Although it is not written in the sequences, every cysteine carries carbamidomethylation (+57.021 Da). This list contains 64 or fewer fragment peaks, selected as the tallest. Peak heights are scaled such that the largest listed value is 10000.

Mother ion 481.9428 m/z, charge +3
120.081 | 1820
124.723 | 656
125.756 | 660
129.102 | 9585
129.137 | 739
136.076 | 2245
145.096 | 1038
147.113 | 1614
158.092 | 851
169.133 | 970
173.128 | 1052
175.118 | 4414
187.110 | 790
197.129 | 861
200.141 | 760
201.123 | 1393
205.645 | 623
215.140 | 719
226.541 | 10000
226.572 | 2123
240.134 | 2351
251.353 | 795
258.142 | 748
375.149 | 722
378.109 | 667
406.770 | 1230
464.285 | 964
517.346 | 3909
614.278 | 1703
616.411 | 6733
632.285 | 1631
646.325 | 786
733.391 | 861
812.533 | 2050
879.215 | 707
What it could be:
- EKTGTDPVVTLKR (near certain)
Mods: none
Elemental formula: C62H110N18O21
Error: -1.9 ppm
Intensity explained: 41%
Bonds covered: 6 of 12
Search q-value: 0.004
Measured neutral mass: 1442.807 Da
Residues whose order the peaks leave open: E1-K2, T3-T5, P7-V8, T10-K12
Peaks accounted for:
120.081 | 1820 ?
124.723 | 656 ?
125.756 | 660 ?
129.102 | 9585 ?
129.137 | 739 ?
136.076 | 2245 ?
145.096 | 1038 ?
147.113 | 1614 ?
158.092 | 851 y1-NH3
169.133 | 970 ?
173.128 | 1052 ?
175.118 | 4414 y1
187.110 | 790 ?
197.129 | 861 ?
200.141 | 760 y3-NH3^2
201.123 | 1393 ?
205.645 | 623 ?
215.140 | 719 ?
226.541 | 10000 ?
226.572 | 2123 ?
240.134 | 2351 b2-H2O
251.353 | 795 ?
258.142 | 748 b2
375.149 | 722 int(TGTD)
378.109 | 667 ?
406.770 | 1230 y7^2
464.285 | 964 y8^2
517.346 | 3909 y4
614.278 | 1703 b6-H2O
616.411 | 6733 y5
632.285 | 1631 b6
646.325 | 786 ?
733.391 | 861 ?
812.533 | 2050 y7
879.215 | 707 ?

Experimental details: The sample: material: tomb wall material. Protease used: trypsin. Precursors were fragmented using HCD; instrument: Orbitrap Exploris 480.